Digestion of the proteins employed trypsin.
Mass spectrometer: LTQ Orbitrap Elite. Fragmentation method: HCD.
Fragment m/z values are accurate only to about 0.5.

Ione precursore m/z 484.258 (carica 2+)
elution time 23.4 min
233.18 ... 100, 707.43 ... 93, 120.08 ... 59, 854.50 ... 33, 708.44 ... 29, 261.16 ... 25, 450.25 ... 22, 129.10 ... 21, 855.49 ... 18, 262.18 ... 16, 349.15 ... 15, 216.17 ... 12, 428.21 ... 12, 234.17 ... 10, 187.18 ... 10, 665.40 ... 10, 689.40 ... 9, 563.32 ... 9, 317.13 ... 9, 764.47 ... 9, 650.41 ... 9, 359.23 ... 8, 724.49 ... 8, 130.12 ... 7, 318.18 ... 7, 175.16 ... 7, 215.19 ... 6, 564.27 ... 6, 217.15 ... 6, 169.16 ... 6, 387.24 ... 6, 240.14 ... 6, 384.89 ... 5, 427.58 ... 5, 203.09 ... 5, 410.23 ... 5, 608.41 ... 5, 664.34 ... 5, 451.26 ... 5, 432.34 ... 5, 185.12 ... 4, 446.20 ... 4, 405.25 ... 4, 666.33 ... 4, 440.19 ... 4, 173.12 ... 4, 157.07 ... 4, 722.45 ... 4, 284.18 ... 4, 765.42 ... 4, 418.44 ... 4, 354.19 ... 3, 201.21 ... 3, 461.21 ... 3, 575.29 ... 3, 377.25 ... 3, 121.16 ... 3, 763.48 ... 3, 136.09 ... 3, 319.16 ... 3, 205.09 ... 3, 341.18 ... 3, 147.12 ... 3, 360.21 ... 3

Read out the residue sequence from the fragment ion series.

The neutral mass calculated from the precursor m/z 484.258 and charge 2+ is 966.501 Da.

y ladder, read from the C-terminal end, beginning with water plus a proton (19.018):
y2 262.18: +243.16 = perhaps D + K/Q, or E + N, or G + W, or R + S (order unknown)
y3 349.15: +86.97 = S
y4 450.25: +101.10 = T
y5 563.32: +113.07 = L/I
y6 650.41: +87.09 = S
y7 707.43: +57.02 = G
y8 854.50: +147.07 = F
Last y ion to MH+: 113.01 = L/I

b series, N-terminal end first, starting from the mass of a proton (1.007):
b2 261.16: +260.15 = perhaps E + M, or F + L/I, or L/I + M(+15.99), or P + Y (order unknown)
b4 405.25: +144.09 = perhaps G + S (order unknown)

That gives LFGSLTS[243.16]; these steps do not settle the rest. Leu and Ile weigh the same, so both are written L.

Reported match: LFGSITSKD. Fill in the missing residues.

243.16 = KD (calculated 243.122)
Total: 966.502 Da calculated, 966.501 Da from the precursor.

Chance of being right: 0.99
Peaks accounted for: 233.18 = a2 | 707.43 = y7 | 120.08 = imm. F | 854.50 = y8 | 708.44 = y7 iso1 | 261.16 = b2 | 450.25 = y4 | 855.49 = y8 iso1 | 262.18 = y2 | 349.15 = y3 | 428.21 = y8++ | 689.40 = y7-H2O | 563.32 = y5 | 650.41 = y6 | 387.24 = b4-H2O | 451.26 = y4 iso1 | 432.34 = y4-H2O | 405.25 = b4 | 377.25 = a4